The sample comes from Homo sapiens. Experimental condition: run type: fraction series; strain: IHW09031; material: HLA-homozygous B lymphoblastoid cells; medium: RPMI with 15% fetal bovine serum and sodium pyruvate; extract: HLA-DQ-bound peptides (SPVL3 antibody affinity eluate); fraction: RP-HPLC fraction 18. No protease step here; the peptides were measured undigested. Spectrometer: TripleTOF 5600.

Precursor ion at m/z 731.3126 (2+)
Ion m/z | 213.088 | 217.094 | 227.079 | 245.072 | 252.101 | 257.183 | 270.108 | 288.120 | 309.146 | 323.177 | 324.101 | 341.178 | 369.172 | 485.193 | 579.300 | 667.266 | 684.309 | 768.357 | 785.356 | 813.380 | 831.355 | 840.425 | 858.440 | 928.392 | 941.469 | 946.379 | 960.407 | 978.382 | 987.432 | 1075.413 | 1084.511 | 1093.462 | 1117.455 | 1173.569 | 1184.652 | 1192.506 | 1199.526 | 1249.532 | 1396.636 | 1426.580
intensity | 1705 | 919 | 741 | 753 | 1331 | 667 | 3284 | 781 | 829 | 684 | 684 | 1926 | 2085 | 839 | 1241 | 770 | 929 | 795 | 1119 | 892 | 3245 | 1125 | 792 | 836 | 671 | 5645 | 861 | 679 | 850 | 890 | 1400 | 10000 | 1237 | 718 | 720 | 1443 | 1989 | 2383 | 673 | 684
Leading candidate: DPGVFPRADEDED
Est. probability: 0.99
Alternatives: none close
Molecular formula: C61H88N16O26; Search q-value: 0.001; Taxon: Homo sapiens; Observed mass: 1460.611 Da; Residues whose order the peaks leave open: D1-P2, P6-A8, D9-E10, E12-D13
Marked peaks:
y8: 946.38
y9: 1093.46
y10: 1192.51
y11: 1249.53
b2: 213.09
b3: 270.11
b4: 369.17
b8: 840.43
b10: 1084.51
b11: 1199.53
y2-H2O: 245.07
y8-H2O: 928.39
y9-H2O: 1075.41
b3-H2O: 252.10
a4: 341.18